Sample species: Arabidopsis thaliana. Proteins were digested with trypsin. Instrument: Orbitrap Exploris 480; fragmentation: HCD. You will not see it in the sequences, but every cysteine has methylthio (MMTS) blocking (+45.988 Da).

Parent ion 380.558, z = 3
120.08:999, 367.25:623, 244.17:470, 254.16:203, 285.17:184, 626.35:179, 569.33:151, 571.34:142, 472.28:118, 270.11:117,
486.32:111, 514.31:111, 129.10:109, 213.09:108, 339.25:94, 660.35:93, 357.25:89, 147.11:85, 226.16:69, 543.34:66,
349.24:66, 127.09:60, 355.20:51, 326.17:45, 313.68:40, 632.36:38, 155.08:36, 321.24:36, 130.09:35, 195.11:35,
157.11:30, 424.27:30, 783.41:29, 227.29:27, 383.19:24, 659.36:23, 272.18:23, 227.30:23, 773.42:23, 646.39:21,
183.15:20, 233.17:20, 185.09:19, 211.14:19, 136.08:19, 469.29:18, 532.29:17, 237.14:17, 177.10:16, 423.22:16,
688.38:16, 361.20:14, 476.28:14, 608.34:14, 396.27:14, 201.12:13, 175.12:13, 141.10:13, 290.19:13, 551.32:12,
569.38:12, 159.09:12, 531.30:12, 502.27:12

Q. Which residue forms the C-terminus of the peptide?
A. Residue: lysine (K).

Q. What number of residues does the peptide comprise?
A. It contains 10 residues.

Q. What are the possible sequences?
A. RPLFGPDLPK
Confidence: 99%

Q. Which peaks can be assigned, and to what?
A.
- imm F, 120.08
- internal-GP-28, 127.09
- y1-18, 129.10
- y1-17, 130.09
- y1, 147.11
- internal-GP, 155.08
- b3-18^2, 175.12
- internal-PL-28, 183.15
- internal-PD-28, 185.09
- internal-PL, 211.14
- internal-PD, 213.09
- y2-18, 226.16
- b2-17, 237.14
- y2, 244.17
- b2, 254.16
- internal-GPD, 270.11
- y5^2, 285.17
- y6^2, 313.68
- internal-PDL, 326.17
- a3, 339.25
- b3-18, 349.24
- y3, 357.25
- b3, 367.25
- internal-GPDL, 383.19
- internal-PDLP, 423.22
- y4, 472.28
- a4, 486.32
- b4, 514.31
- a5, 543.34
- y5-18, 551.32
- y5, 569.33
- b5, 571.34
- y6-18, 608.34
- y6, 626.35
- y7, 773.42
- b7, 783.41

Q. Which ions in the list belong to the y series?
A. y1, y2, y3, y4, y5, y6 and y7.

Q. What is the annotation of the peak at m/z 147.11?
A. The ion observed at m/z 147.11 is y1. It represents the last residue (K), charge 1+.